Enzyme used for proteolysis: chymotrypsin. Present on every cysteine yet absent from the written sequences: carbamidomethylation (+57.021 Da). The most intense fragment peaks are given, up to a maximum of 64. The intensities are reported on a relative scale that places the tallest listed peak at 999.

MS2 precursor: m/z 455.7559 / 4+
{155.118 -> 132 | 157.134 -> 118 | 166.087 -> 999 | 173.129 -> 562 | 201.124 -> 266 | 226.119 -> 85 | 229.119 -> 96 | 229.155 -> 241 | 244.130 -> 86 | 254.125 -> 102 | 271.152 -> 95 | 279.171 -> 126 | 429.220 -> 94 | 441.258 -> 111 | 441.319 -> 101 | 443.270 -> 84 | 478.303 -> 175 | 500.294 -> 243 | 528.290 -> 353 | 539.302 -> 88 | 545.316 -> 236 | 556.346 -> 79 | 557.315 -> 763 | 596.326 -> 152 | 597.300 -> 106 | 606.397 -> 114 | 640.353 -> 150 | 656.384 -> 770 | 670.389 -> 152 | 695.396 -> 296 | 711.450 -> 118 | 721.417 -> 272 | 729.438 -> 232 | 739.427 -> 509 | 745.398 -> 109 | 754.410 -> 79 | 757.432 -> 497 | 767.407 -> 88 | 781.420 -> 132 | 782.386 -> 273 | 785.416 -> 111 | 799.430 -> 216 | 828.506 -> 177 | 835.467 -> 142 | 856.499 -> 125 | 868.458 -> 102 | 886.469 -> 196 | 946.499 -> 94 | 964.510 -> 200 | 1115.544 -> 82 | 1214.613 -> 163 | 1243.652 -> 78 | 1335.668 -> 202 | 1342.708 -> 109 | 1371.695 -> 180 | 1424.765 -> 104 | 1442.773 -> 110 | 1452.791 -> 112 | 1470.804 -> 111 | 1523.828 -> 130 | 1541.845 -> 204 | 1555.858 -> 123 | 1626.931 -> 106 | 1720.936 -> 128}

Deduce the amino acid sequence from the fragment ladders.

Precursor record: m/z 455.7559 | charge 4+ | neutral mass 1818.994 Da.

The y-ion series, read from the C-terminus, with a start of 19.018 (water plus a proton):
y1 166.087: +147.069 = F
y2 279.171: +113.084 = L/I
y4 478.303: +199.132 = maybe A + K; order not shown
y5 606.397: +128.094 = K
y7 835.467: +229.070 = maybe D + N; order not shown
y8 964.510: +129.043 = E
y 1720.936: +756.426 = a stretch of undetermined residues
Remainder from the last y ion to MH+: 99.07 = V

From the N-terminus, the b series, with one proton (1.007) as its origin:
b 441.258: +440.251 = a stretch of undetermined residues
b 528.290: +87.032 = S
b 656.384: +128.094 = K
b 757.432: +101.048 = T
b 856.499: +99.067 = V
b 1214.613: +358.114 = a stretch of undetermined residues
b 1342.708: +128.095 = K
b 1470.804: +128.096 = K
b 1541.845: +71.041 = A
How far from the last b ion to MH+ minus water? 260.15 = maybe F + L/I; order not shown

Between the cleavages of b 441.258 and y 1720.936, by the precursor mass: 341.18 = a stretch of undetermined residues

Sequence with mass gaps: V(341.18 Da)SKTVE(229.070 Da)KKALF. Any L could be I.

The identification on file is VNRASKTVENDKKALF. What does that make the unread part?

Gap 341.18 -> NRA (341.181)
Gap 229.070 -> ND (229.070)
Calculated mass 1818.995 Da; observed 1818.994 Da.

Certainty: 0.99
Fragment annotation: 166.087 (y1), 173.129 (internal TV-CO), 201.124 (internal TV), 229.119 (internal VE), 244.130 (internal DK), 271.152 (internal NR), 279.171 (y2), 429.220 (internal NRAS), 441.258 (b4), 441.319 (internal KKAL), 443.270 (internal RASK), 478.303 (y4), 500.294 (a5), 528.290 (b5), 606.397 (y5), 656.384 (b6), 729.438 (a7), 739.427 (b7-H2O), 757.432 (b7), 828.506 (a8), 835.467 (y7), 856.499 (b8), 946.499 (y8-H2O), 964.510 (y8), 1214.613 (b11), 1342.708 (b12), 1452.791 (b13-H2O), 1470.804 (b13), 1523.828 (b14-H2O), 1541.845 (b14), 1720.936 (y15)